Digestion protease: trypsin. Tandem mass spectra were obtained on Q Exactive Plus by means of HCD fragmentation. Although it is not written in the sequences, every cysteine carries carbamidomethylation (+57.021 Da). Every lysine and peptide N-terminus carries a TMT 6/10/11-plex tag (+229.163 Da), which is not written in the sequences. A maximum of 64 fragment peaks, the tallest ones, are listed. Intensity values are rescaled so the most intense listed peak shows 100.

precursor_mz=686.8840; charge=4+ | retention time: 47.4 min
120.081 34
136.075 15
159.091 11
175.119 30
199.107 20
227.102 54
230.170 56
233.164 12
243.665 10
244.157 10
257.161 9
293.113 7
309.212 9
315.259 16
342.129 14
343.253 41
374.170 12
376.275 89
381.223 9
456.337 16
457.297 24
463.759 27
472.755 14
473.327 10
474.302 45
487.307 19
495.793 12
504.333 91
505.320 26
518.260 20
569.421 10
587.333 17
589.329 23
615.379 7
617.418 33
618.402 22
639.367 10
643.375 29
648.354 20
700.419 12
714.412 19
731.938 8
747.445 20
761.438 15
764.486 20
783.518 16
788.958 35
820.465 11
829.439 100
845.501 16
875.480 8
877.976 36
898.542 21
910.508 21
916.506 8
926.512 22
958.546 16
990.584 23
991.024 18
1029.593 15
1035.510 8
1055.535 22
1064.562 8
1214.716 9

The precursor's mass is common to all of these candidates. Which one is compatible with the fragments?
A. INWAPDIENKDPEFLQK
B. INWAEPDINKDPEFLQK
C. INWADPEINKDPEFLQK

Candidate C. Matched b and y ions stand at 18 for A, 20 for B and 22 for C.

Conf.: 99%
Annotation:
  829.44 b5
  504.33 y2
  376.28 y1
  230.17 intact tag
  227.10 int(PE)
  343.25 b1
  877.98 b11^2
  788.96 y9^2
  120.08 immonium F
  617.42 y3
  643.38 b3
  457.30 b2
  990.58 y6
  1055.54 b7
  926.51 int(PEINKD)
  199.11 int(PE-CO)
  518.26 int(EFLQ)
  764.49 y4
  487.31 y2-NH3
  714.41 b4
  991.02 b13^2
  587.33 int(NKD)
  845.50 y10^2
  315.26 a1
  958.55 y12^2
  342.13 int(DPE)
  374.17 int(PEF)
  495.79 y6^2
  700.42 int(INKD)
  159.09 immonium W
  820.47 b10^2
  244.16 y2-NH3^2
  639.37 y12^3
  309.21 y3^2
  731.94 y8^2
  1064.56 b14^2
  615.38 a3
Looks chimeric with: ILIVDDSIVR, charge 2, m/z 686.43; its peaks: y1 175.12, b2 456.34, y4 474.30, b3 569.42, y5 589.33, b5 783.52, b6 898.54, y8 916.51, y9 1029.59